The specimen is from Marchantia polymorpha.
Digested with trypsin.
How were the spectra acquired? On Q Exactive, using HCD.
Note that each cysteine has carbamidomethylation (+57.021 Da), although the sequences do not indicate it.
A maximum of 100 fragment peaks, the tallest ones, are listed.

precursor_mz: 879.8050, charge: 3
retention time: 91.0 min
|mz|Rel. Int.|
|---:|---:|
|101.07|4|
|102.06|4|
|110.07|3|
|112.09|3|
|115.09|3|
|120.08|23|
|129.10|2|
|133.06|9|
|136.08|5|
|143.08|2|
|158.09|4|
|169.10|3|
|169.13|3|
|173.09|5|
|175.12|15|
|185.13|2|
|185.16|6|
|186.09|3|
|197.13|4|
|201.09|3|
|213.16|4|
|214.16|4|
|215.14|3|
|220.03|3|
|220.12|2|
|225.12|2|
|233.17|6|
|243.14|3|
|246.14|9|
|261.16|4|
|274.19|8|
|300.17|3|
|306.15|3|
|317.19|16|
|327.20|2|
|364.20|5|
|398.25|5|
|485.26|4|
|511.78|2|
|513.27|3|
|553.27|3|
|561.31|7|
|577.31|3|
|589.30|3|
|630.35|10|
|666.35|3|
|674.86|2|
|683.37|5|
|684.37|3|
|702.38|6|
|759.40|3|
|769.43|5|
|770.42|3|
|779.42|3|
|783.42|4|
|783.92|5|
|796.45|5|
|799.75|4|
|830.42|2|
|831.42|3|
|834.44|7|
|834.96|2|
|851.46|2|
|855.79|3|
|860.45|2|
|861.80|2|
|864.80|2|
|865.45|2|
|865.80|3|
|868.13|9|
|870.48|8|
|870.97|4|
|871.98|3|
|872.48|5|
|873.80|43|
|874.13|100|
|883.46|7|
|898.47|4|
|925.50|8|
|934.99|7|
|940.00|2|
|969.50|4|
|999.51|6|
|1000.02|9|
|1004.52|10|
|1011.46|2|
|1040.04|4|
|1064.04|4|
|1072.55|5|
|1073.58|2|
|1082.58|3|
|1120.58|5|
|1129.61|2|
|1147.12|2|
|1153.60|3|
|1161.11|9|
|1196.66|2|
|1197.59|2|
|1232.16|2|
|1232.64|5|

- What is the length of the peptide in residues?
  Peptide length = 24 residues.

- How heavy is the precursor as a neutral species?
  2636.393 Da. Working: subtract the proton mass 1.00728 from the m/z, then multiply by 3.

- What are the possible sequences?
  QLRLEEEAIAAANRAELEALEAAR 99%

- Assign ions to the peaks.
  a1	101.07
immonium E	102.06
immonium R-NH3	112.09
internal AA-CO	115.09
internal AA	143.08
y1-NH3	158.09
internal EA-CO	173.09
y1	175.12
internal AI	185.13
internal AN	186.09
internal EA	201.09
a2	214.16
internal LE-CO	215.14
b2-NH3	225.12
internal LE	243.14
y3-NH3	300.17
y3	317.19
internal AIAA	327.20
b3	398.25
b8++	485.26
b10++	577.31
y6	630.35
y7	759.40
b6	769.43
b14++	783.42
b14++ isotope	783.92
y16++	834.96
y17++	870.48
y8	872.48
precursor-H2O+++	873.80
precursor-NH3+++	874.13
b16++	883.46
b7	898.47
y18++	934.99
b17++	940.00
b8	969.50
y19++	999.51
y19++ isotope	1000.02
b18++	1004.52
b19++	1040.04
y20++	1064.04
y10	1072.55
b9	1082.58
y21++	1120.58
b10	1153.60
b21++	1161.11
b23++	1232.16

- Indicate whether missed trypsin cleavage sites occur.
  2 (after R3 and R14).

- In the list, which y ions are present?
  y1, y3, y6, y7, y8, y10, y16, y17, y18, y19, y20 and y21.